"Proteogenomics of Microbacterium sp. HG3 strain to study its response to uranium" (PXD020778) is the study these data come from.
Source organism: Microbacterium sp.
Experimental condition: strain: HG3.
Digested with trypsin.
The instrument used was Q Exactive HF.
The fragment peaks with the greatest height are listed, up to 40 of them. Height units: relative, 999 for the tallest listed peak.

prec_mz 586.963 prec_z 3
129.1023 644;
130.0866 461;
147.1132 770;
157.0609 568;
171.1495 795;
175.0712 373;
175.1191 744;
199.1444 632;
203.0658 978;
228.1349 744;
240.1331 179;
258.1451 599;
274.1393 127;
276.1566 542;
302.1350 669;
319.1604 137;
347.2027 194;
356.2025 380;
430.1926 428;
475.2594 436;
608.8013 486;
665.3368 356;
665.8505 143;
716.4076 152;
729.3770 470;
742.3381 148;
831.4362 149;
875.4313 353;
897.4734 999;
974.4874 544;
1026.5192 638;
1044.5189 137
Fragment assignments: 175.1191 [y1 +R], 347.2027 [y3 +AT], 475.2594 [y4 +Q], 716.4076 [y6 +LQ], 831.4362 [y7 +D], 608.8013 [y11^2], 665.3368 [y12^2 +I], 729.3770 [y13^2 +Q], 203.0658 [b2 +SD], 302.1350 [b3 +V], 430.1926 [b4 +Q], 175.0712 [a2], 274.1393 [a3], 228.1349 [int(IGG)]
Rank 1: SDVQIGGRDDLQQATR, high
Calculated mass: 1757.8656 Da | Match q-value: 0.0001 | Observed mass: 1757.867 Da